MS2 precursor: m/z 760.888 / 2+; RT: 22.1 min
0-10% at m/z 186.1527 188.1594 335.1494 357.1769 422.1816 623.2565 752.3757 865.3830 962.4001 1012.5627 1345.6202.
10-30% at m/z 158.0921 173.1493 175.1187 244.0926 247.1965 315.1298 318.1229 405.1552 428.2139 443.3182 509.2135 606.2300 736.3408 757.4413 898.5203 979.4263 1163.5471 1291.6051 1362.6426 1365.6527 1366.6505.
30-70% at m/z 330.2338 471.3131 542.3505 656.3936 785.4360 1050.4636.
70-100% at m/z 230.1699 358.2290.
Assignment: [TMT6plex]-QIANELNSSC[Carbamidomethyl]R
ID confidence: high, 99%
Mods: a TMT 6/10/11-plex tag on the N-terminus and carbamidomethylation on C10
Formula: C58[13C]4H106N19[15N]O22S
Intensity explained: 85%
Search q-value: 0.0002
Order taken from the database: none
Peak annotations: 175.12 (y1 +R), 335.15 (y2 +C[Carbamidomethyl]), 422.18 (y3 +S), 509.21 (y4 +S), 623.26 (y5 +N), 736.34 (y6 +L), 865.38 (y7 +E), 979.43 (y8 +N), 1050.46 (y9 +A), 1163.55 (y10 +I), 358.23 (b1 +[TMT6plex]-Q), 471.31 (b2 +I), 542.35 (b3 +A), 656.39 (b4 +N), 785.44 (b5 +E), 898.52 (b6 +L), 1012.56 (b7 +N), 158.09 (y1-NH3), 318.12 (y2-NH3), 405.16 (y3-NH3), 606.23 (y5-NH3), 962.40 (y8-NH3), 330.23 (a1), 443.32 (a2), 757.44 (a5), 752.38 (prec-NH3^2), 244.09 (int. NE), 315.13 (int. ANE), 357.18 (int. NEL), 428.21 (int. IANE), 230.17 (cleaved tag)

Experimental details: The sample derives from Rattus norvegicus. Conditions of this sample: material: whole brain. Digested with trypsin. Precursors were fragmented using HCD; instrument: Orbitrap Fusion.